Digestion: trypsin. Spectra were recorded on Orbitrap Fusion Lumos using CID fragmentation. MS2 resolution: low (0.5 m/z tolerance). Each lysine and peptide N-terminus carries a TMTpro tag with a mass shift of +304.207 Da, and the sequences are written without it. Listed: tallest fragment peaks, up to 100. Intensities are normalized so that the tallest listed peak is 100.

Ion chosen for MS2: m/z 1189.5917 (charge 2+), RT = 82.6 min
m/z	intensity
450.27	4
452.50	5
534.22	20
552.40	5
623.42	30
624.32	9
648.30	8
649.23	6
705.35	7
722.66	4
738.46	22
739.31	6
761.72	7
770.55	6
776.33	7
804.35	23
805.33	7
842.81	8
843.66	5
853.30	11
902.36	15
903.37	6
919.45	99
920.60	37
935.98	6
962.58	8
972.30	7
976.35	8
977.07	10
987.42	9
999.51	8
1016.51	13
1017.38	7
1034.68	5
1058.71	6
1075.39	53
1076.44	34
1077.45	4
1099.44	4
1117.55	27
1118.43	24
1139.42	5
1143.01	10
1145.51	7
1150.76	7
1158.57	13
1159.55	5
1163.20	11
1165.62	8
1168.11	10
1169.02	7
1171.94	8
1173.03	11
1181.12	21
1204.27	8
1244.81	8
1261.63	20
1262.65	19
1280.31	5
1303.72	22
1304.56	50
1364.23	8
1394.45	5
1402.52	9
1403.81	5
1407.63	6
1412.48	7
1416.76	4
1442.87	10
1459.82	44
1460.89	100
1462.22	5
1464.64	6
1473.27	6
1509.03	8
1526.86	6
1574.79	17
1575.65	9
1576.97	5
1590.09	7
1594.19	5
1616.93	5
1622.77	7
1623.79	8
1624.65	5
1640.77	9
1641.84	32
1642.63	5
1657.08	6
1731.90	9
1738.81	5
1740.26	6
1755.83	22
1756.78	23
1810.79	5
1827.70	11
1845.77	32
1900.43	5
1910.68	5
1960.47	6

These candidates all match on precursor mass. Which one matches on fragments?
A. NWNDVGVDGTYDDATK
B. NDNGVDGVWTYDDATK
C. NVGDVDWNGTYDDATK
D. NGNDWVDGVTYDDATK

Answer: B, NDNGVDGVWTYDDATK.

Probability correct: 0.99
Explained peaks: b2 534.22, y2 552.40, y3 623.42, y3 13C 624.32, b3 648.30, b4 705.35, y4 738.46, y4 13C 739.31, b5 804.35, b5 13C 805.33, b6-NH3 902.36, b6-NH3 13C 903.37, b6 919.45, b6 13C 920.60, b7 976.35, y6-NH3 999.51, y6 1016.51, y6 13C 1017.38, b8 1075.39, b8 13C 1076.44, y7 1117.55, y7 13C 1118.43, b9 1261.63, b9 13C 1262.65, y8 1303.72, y10 1459.82, y11 1574.79, y11 13C 1575.65, b12-H2O 1622.77, b12-NH3 1623.79, b12-NH3 13C 1624.65, b12 1640.77, b13-NH3 1738.81, b13 1755.83, b13 13C 1756.78